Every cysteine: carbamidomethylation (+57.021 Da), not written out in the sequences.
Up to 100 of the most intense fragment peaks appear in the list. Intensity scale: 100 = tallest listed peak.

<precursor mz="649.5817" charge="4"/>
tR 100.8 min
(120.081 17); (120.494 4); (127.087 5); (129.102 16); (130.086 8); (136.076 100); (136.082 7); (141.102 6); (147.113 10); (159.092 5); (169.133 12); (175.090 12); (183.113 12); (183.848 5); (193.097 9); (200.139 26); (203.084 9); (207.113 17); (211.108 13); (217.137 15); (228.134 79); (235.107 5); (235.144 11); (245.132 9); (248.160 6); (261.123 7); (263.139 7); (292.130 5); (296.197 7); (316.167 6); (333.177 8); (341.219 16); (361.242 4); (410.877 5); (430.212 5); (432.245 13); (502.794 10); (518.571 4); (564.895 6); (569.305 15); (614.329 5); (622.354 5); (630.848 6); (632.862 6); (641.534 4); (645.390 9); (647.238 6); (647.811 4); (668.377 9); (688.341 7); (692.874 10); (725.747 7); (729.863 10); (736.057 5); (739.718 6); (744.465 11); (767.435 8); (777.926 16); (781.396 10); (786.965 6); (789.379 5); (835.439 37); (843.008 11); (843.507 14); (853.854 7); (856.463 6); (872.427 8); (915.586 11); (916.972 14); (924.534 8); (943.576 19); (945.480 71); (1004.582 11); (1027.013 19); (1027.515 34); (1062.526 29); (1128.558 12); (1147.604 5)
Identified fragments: 147.113 -> y1 +K, 333.177 -> y3 +GE, 432.245 -> y4 +V, 569.305 -> y5 +H, 668.377 -> y6 +V, 767.435 -> y7 +V, 692.874 -> y12(2+), 777.926 -> y14(2+) +AV, 835.439 -> y15(2+) +D, 916.972 -> y16(2+) +Y, 945.480 -> y17(2+) +G, 1027.013 -> y18(2+) +Y, 1062.526 -> y19(2+) +A, 228.134 -> b2 +IN, 341.219 -> b3 +I, 129.102 -> y1-H2O, 130.086 -> y1-NH3, 211.108 -> b2-NH3, 200.139 -> a2, 175.090 -> int MA-CO, 203.084 -> int MA, 207.113 -> int AY-CO, 217.137 -> int IM-CO, 235.107 -> int AY, 245.132 -> int IM, 292.130 -> int AYG, 316.167 -> int IMA, 430.212 -> int NIMA, 136.076 -> imm. Y, 1027.515 -> y18(2+) iso1
Proposed peptides:
* INIMAYGYDAVCRTSLVVHVGEK - 99%
Mods: only the fixed ones; Precursor error: -0.3 ppm; Bond coverage: 15 of 22; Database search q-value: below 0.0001; Protein match: Mediator of RNA polymerase II transcription subunit 17 (LOC113497471, A0A7E5VWX9); Protein positions: 473-495

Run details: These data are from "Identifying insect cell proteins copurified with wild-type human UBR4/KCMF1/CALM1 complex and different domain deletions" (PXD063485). Sample species: Trichoplusia ni. The sample: strain: High Five cells; material: purified recombinant human UBR4/KCMF1/CALM1 complex with copurified insect proteins; extract: HisTrap affinity and size-exclusion purification. Cleaved with trypsin. Acquisition: HCD on Orbitrap Exploris 480.